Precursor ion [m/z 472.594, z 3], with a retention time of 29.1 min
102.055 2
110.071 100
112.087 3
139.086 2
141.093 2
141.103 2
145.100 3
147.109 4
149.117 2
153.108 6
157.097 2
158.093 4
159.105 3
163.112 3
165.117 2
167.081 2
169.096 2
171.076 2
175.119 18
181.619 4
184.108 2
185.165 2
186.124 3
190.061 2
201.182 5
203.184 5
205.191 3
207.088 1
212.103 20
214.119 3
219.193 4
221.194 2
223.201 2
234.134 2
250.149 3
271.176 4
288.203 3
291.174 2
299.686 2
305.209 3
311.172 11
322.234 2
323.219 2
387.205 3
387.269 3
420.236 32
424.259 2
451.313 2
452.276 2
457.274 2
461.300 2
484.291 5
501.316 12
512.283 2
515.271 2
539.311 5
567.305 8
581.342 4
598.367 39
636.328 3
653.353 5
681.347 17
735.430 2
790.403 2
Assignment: [iTRAQ8plex]-DFNHPNVIR
P(correct): 0.99
Modifications: an iTRAQ 8-plex tag on the N-terminus
Molecular formula: C56[13C]7H98N19[15N]O17
Intensity explained: 76%
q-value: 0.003
Precursor neutral mass: 1414.760 Da
Order taken from the database: none
Peak assignments:
immonium H 110.071
immonium R-NH3 112.087
y1-NH3 158.093
y1 175.119
internal-PN-CO 184.108
internal-NV-CO 186.124
internal-PN 212.103
internal-NV 214.119
y2-NH3 271.176
y2 288.203
y5-NH3++ 291.174
y5++ 299.686
cleaved tag 305.209
internal-PNV 311.172
y3 387.269
b1 420.236
y4-NH3 484.291
y4 501.316
a2 539.311
b2 567.305
y5-NH3 581.342
y5 598.367
a3 653.353
b3 681.347
y6 735.430

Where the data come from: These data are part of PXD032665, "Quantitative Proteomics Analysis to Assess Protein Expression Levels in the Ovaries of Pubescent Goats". Taxonomy: Capra hircus. Experimental condition: strain: Anhui white goat; material: ovary; itraq mix: prepubertal and pubertal ovaries. Protease used: trypsin. Source instrument: Q Exactive HF.